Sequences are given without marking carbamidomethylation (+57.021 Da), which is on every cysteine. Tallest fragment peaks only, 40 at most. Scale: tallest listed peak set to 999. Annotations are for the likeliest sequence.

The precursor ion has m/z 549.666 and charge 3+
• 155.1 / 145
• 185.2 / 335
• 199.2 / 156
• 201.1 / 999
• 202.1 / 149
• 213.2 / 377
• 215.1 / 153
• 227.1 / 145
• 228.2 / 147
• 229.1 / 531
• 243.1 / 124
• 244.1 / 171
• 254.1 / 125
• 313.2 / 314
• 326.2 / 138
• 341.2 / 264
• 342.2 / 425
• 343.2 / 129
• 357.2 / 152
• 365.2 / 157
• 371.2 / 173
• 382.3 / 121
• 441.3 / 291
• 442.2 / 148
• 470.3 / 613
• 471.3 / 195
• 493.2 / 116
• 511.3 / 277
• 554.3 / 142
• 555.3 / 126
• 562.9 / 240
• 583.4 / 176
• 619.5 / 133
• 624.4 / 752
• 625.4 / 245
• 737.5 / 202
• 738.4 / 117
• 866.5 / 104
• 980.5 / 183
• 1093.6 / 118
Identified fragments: 155.1 y1, 254.1 y2, 382.3 y3, 511.3 y4, 624.4 y5, 313.2 y5++, 737.5 y6, 866.5 y7, 980.5 y8, 1093.6 y9, 229.1 b2, 342.2 b3, 441.3 b4, 554.3 b5, 365.2 y3-NH3, 493.2 y4-H2O, 201.1 a2, 625.4 y5 isotope, 738.4 y6 isotope
Best candidate: DLLVLLNEILEQVK[Label:13C(6)15N(2)] (confidence 99%)
Modifications: a heavy SILAC label on K14 | Monoisotopic mass: 1645.9746 Da | Intensity explained: 56% | Protein match: Condensin complex subunit 3 (NCAPG, Q9BPX3) | Protein's organism: Homo sapiens | Precursor neutral mass: 1645.976 Da | Order taken from the database: D1-L2

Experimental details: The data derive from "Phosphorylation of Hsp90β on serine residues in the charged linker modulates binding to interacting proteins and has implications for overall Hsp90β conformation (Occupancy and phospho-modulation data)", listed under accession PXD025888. The sample material stems from Homo sapiens. Instrument for these spectra: Orbitrap Fusion. Fragments were measured at unit resolution, so match them within 0.5 m/z.